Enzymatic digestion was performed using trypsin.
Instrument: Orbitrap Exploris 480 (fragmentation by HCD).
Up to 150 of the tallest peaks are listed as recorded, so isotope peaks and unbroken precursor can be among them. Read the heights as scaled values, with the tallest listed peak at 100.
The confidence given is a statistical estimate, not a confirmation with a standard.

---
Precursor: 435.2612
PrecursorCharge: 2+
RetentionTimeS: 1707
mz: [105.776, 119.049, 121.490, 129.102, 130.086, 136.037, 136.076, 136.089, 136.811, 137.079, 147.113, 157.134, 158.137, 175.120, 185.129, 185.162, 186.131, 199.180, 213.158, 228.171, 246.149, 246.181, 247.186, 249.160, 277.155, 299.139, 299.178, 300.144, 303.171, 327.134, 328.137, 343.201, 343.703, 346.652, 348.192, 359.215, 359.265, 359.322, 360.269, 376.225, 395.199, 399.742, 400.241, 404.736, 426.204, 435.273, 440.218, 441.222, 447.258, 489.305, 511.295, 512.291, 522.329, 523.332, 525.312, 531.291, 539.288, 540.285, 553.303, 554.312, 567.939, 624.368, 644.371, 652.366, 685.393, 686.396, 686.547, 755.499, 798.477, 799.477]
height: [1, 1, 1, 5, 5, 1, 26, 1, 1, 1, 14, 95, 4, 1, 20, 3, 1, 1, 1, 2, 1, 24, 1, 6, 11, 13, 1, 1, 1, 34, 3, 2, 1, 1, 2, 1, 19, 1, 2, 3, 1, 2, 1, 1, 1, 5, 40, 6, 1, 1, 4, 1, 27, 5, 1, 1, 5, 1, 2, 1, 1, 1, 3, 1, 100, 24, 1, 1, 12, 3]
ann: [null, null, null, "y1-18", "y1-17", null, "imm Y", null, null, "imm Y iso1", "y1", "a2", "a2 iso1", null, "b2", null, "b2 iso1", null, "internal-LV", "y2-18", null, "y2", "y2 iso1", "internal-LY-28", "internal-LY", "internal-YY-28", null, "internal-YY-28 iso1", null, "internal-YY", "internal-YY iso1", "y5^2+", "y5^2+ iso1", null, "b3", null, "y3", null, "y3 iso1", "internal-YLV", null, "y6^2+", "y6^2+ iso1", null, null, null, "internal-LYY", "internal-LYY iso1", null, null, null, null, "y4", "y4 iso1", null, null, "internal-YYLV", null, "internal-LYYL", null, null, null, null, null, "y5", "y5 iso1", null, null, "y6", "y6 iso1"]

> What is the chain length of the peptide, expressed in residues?
A total of 7 residues.

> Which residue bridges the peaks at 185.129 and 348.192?
It works out to 163.063, which fits tyrosine (Y) (residue mass 163.063).

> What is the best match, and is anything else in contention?
1. ALYYLVK | firm

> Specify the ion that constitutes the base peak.
It is y5 at m/z 685.393: the last 5 residues (YYLVK), charge 1+.

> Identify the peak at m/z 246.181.
Ion: y2. m/z: 246.181. Corresponds to the last 2 residues (VK), charge 1+.

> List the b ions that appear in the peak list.
b2 and b3.

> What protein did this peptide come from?
Tetratricopeptide TPR_1 repeat-containing protein (Celly_2415, F0RHG6, Cellulophaga lytica), residues 60 to 66.